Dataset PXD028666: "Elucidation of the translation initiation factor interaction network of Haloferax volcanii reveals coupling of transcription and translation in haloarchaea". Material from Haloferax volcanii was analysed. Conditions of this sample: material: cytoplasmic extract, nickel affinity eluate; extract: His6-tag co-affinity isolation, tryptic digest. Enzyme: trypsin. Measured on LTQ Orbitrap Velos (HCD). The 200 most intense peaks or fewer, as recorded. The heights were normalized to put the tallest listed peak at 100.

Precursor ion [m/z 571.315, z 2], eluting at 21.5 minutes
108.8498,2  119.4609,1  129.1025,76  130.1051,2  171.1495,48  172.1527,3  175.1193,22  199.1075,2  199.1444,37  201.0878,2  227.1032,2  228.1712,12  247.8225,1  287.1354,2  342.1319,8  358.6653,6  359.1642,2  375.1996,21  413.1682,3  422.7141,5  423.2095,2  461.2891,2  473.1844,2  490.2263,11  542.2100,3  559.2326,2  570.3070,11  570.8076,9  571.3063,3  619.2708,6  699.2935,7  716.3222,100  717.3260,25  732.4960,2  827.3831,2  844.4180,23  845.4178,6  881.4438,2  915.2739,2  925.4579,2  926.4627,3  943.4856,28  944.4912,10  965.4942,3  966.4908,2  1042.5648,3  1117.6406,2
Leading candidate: VVVKPEDAER (99%)
Mods: none
Protein: Putative nickel insertion protein (larC, A0A8T5C467)
Location: 390-399
Taxon: Haloferax volcanii
Residues the ladder does not order: A8-E9
Fragment ions:
y1 +R: 175.1193
y3 +AE: 375.1996
y4 +D: 490.2263
y5 +E: 619.2708
y6 +P: 716.3222
y6²⁺: 358.6653
y7 +K: 844.4180
y7²⁺: 422.7141
y8 +V: 943.4856
y9 +V: 1042.5648
b2 +VV: 199.1444
y2-NH3: 287.1354
y6-NH3: 699.2935
y8-NH3: 926.4627
a2: 171.1495
int. PE-CO: 199.1075
int. AE: 201.0878
int. PE: 227.1032
int. VK: 228.1712
int. PED: 342.1319
int. PEDA: 413.1682
int. PEDAE: 542.2100
a2+i: 172.1527
y6²⁺+i: 359.1642
y6+i: 717.3260
y7+i: 845.4178
y8+i: 944.4912